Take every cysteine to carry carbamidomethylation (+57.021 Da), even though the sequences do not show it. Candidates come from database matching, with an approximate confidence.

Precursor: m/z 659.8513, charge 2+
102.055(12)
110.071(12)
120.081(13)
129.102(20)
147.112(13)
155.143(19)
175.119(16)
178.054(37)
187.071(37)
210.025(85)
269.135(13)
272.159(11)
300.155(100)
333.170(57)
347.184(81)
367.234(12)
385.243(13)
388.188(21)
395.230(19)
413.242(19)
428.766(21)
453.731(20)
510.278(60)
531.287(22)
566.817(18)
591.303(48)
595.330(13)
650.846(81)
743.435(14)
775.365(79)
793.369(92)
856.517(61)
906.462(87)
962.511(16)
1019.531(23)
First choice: EGLLLW(+15.99)CQRK (confidence 90%)
Mods: oxidation on W6
Elemental formula: C58H95N17O16S
Theoretical neutral mass: 1317.6863 Da
Mass error: +1.3 ppm
Cleavages seen: 7 of 9
Measured neutral mass: 1317.688 Da
Order not fixed by the main ion series: C7-R9
Fragment matches:
102.055	a1
129.102	y1-H2O
147.112	y1
187.071	b2
272.159	a3
300.155	b3
385.243	a4
395.230	b4-H2O
413.242	b4
453.731	y6^2+
510.278	y7^2+
566.817	y8^2+
591.303	y4
595.330	y9^2+
650.846	prec-H2O^2+
793.369	y5
906.462	y6
1019.531	y7

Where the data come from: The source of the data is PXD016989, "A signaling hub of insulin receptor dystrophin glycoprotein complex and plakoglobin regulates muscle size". organism=Mus musculus. Experimental condition: extract: anion exchange (Resource Q) protein complex fraction, SDS-PAGE lane in-gel digest. Proteolysis was carried out with trypsin. The fragmentation method was HCD, and the measurements were made on Q Exactive.